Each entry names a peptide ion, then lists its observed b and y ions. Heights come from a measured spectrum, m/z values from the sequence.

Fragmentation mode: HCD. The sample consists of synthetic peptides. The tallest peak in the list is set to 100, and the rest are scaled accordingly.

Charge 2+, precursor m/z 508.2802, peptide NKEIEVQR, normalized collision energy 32
[773.415:100] = y6
[644.373:53] = y5
[531.289:20] = y4
[451.259:24] = y7^2
[372.188:10] = b3
[243.145:11] = b2
[243.140:11] = b4^2
[175.119:19] = y1

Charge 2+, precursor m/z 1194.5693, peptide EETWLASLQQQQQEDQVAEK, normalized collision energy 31
[1658.798:30] = y14
[1571.766:22] = y13
[1458.682:38] = y12
[1330.623:39] = y11
[1202.565:32] = y10
[1186.574:10] = b10
[1074.506:41] = y9
[1058.515:12] = b9
[946.448:37] = y8
[818.389:46] = y7
[730.341:22] = b6
[689.346:31] = y6
[659.304:28] = b5
[574.320:35] = y5
[546.219:9] = b4
[446.261:31] = y4
[360.140:37] = b3
[347.193:100] = y3
[276.155:12] = y2
[259.092:10] = b2
[147.113:13] = y1

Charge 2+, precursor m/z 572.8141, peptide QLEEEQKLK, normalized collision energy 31
[1016.562:14] = y8
[998.515:8] = b8
[903.478:100] = y7
[774.436:54] = y6
[645.393:39] = y5
[629.278:3] = b5
[516.350:24] = y4
[508.785:11] = y8^2
[499.761:5] = b8^2
[452.243:12] = y7^2
[388.292:19] = y3
[387.721:8] = y6^2
[371.193:7] = b3
[260.197:34] = y2
[242.150:20] = b2
[147.113:45] = y1

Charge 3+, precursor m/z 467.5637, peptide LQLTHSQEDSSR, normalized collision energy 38
[1046.450:11] = y9
[945.402:21] = y8
[808.343:100] = y7
[721.311:27] = y6
[593.253:24] = y5
[580.271:8] = y10^2
[523.729:15] = y9^2
[473.205:58] = y8^2
[464.210:43] = y4
[349.183:53] = y3
[262.151:5] = y2
[242.150:21] = b2
[175.119:32] = y1

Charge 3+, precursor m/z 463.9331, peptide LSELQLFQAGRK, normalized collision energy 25
[947.542:2] = y8
[819.484:4] = y7
[706.399:7] = y6
[684.393:2] = b6
[638.854:100] = y11^2
[595.338:47] = y10^2
[571.309:4] = b5
[559.331:8] = y5
[530.817:20] = y9^2
[474.275:9] = y8^2
[443.250:1] = b4
[431.272:5] = y4
[410.245:3] = y7^2
[360.235:3] = y3
[353.703:2] = y6^2
[330.166:3] = b3
[280.169:1] = y5^2
[216.140:1] = y4^2
[201.123:10] = b2
[147.113:2] = y1

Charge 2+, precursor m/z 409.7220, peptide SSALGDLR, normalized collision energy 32
[731.405:5] = y7
[644.373:36] = y6
[573.336:35] = y5
[460.251:43] = y4
[403.230:4] = y3
[359.193:1] = b4
[288.203:100] = y2
[287.171:2] = y5^2
[246.108:9] = b3
[175.119:11] = y1
[175.071:14] = b2

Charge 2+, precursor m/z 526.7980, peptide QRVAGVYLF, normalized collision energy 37
[887.510:12] = b8
[774.426:100] = b7
[611.362:84] = b6
[512.294:15] = b5
[455.272:1] = b4
[387.716:1] = b7^2
[384.235:1] = b3
[306.185:1] = b6^2
[285.167:4] = b2
[279.170:15] = y2
[166.086:38] = y1

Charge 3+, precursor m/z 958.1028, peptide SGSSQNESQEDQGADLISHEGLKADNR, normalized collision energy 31
[1595.814:5] = y15
[1467.755:4] = y13
[1352.728:10] = y12
[1292.573:3] = b25^2
[1277.592:4] = y23^2
[1239.644:12] = y11
[1213.563:34] = y22^2
[1156.541:26] = y21^2
[1126.560:41] = y10
[1092.020:75] = y20^2
[1048.504:22] = y19^2
[1039.528:21] = y9
[1034.402:3] = b10
[984.474:44] = y18^2
[919.953:44] = y17^2
[905.360:4] = b9
[902.469:23] = y8
[862.440:25] = y16^2
[798.410:35] = y15^2
[773.426:31] = y7
[769.900:9] = y14^2
[734.381:11] = y13^2
[716.405:6] = y6
[690.269:16] = b7
[676.868:24] = y12^2
[620.326:15] = y11^2
[603.321:17] = y5
[563.784:35] = y10^2
[561.226:8] = b6
[520.268:12] = y9^2
[475.226:20] = y4
[451.738:4] = y8^2
[447.183:12] = b5
[404.189:9] = y3
[387.217:2] = y7^2
[319.125:5] = b4
[289.162:100] = y2
[232.093:14] = b3
[175.119:8] = y1
[145.061:11] = b2

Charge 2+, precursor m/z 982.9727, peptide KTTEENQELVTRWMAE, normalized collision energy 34
[1376.663:46] = y11
[1262.620:52] = y10
[1172.579:15] = b10
[1134.561:82] = y9
[1005.519:100] = y8
[960.427:27] = b8
[909.446:18] = b15^2
[892.435:74] = y7
[873.928:20] = b14^2
[808.407:13] = b13^2
[793.366:77] = y6
[715.368:21] = b12^2
[703.326:21] = b6
[692.318:43] = y5
[589.283:24] = b5
[230.150:25] = b2
[219.098:11] = y2
[148.060:23] = y1

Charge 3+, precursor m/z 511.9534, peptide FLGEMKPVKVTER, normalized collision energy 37
[956.589:5] = y8
[828.494:100] = y7
[731.441:4] = y6
[693.892:4] = y12^2
[637.350:16] = y11^2
[632.373:10] = y5
[544.318:6] = y9^2
[504.278:10] = y4
[478.798:6] = y8^2
[414.751:10] = y7^2
[405.209:8] = y3
[316.690:2] = y5^2
[261.160:5] = b2
[175.119:28] = y1

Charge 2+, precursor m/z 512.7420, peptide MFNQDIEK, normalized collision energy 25
[893.436:54] = y7
[878.371:2] = b7
[749.329:1] = b6
[746.368:100] = y6
[636.245:3] = b5
[632.325:11] = y5
[521.218:2] = b4
[447.222:11] = y7^2
[393.159:3] = b3
[389.239:5] = y3
[373.688:2] = y6^2
[279.116:26] = b2
[276.155:5] = y2
[147.113:6] = y1

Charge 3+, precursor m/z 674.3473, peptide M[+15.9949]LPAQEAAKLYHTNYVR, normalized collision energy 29
[1464.759:1] = y12
[1335.717:2] = y11
[1264.680:4] = y10
[1193.643:4] = y9
[1065.548:7] = y8
[952.464:9] = y7
[937.500:2] = y16^2
[880.958:100] = y15^2
[832.431:10] = y14^2
[796.913:10] = y13^2
[789.400:9] = y6
[732.883:6] = y12^2
[668.362:6] = y11^2
[652.341:8] = y5
[632.844:3] = y10^2
[597.325:2] = y9^2
[551.294:2] = y4
[395.204:2] = y6^2
[358.180:2] = b3
[261.127:12] = b2
[175.119:6] = y1